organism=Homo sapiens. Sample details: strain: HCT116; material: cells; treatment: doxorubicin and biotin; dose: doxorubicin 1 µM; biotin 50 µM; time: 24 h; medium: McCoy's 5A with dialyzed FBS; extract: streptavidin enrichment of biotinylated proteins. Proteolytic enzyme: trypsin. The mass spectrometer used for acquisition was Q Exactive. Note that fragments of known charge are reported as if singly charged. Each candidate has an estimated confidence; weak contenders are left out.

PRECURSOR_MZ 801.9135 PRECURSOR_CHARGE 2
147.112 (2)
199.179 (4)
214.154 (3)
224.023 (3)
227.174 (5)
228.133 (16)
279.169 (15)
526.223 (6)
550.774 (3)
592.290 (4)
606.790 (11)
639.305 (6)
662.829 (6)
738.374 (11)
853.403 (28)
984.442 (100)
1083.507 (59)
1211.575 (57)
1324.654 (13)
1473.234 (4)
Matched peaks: int(LL-CO) (199.18) | int(LL) (227.17) | int(VQ) (228.13) | y2 (279.17) | b5 (526.22) | b6 (639.31) | b12++ (662.83) | b7 (738.37) | b8 (853.40) | b9 (984.44) | b10 (1083.51) | b11 (1211.58) | b12 (1324.65)
Ranked matches:
1. SAEHTLVDMVQLLF, 99%
Modified residues: none
Formula: C72H115N17O22S
Precursor mass error: +0.1 ppm
Backbone bonds with an ion: 8 of 13
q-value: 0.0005
Protein: Golgi-specific brefeldin A-resistance guanine nucleotide exchange factor 1 (GBF1, Q92538)
Measured neutral mass: 1601.812 Da
Stretches of unproven order: S1-T5, L13-F14